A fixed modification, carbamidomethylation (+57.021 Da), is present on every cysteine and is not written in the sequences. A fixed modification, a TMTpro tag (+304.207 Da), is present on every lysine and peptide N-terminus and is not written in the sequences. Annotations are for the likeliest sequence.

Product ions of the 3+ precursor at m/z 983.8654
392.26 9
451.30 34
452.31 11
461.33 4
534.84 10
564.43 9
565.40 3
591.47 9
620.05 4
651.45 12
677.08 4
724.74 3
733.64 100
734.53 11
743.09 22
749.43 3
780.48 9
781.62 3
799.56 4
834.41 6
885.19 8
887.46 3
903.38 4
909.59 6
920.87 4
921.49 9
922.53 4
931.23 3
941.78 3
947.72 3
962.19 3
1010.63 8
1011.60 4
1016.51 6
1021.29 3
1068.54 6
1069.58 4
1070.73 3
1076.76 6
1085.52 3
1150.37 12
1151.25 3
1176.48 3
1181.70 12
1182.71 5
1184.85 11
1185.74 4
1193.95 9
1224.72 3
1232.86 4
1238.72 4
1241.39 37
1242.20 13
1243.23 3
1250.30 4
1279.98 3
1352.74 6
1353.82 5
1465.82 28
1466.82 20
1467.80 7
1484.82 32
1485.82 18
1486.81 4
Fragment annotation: y1 at 451.30, y2 at 564.43, y3 at 651.45, y4 at 780.48, y5 at 909.59, y6 at 1010.63, y8 at 1224.72, y10 at 1484.82, y10 2+ at 743.09, y11 2+ at 799.56, y13 2+ at 885.19, b1 at 392.26, b4 at 749.43, b6 at 921.49, b7 at 1068.54, b7 2+ at 534.84, b8 at 1181.70, b8 2+ at 591.47, b9 at 1238.72, b10 at 1352.74, b10 2+ at 677.08, b11 at 1465.82, b11 2+ at 733.64, b16 2+ at 1021.29, b17 2+ at 1085.52, b18 2+ at 1150.37, b19 2+ at 1193.95, b20 2+ at 1250.30, b19-H2O 2+ at 1184.85, b20-H2O 2+ at 1241.39, a2 at 461.33, y1 isotope at 452.31, y2 isotope at 565.40, y4 isotope at 781.62, b6 isotope at 922.53, y6 isotope at 1011.60, b7 isotope at 1069.58, b10 isotope at 1353.82, b11 isotope at 1466.82, y10 isotope at 1485.82
ID: SPPYTAFLGNLPYDVTEESIK, almost certain
Mods: only the fixed ones; Precursor mass error: +2.6 ppm; Cleavages seen: 15 of 20; Protein match: Eukaryotic translation initiation factor 4B (EIF4B, P23588); Measured neutral mass: 2948.574 Da

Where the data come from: Source species: Homo sapiens. Sample details: material: retina (macular punch inferior to fovea); mixed in multiplex: post-mortem interval 12 h and 18 h, 7 donors; fraction: high pH fraction 29% acetonitrile. Proteins were subjected to digestion with trypsin. MS instrument: Orbitrap Eclipse | fragmentation: CID. Fragment masses are of low resolution, good to about 0.5 m/z.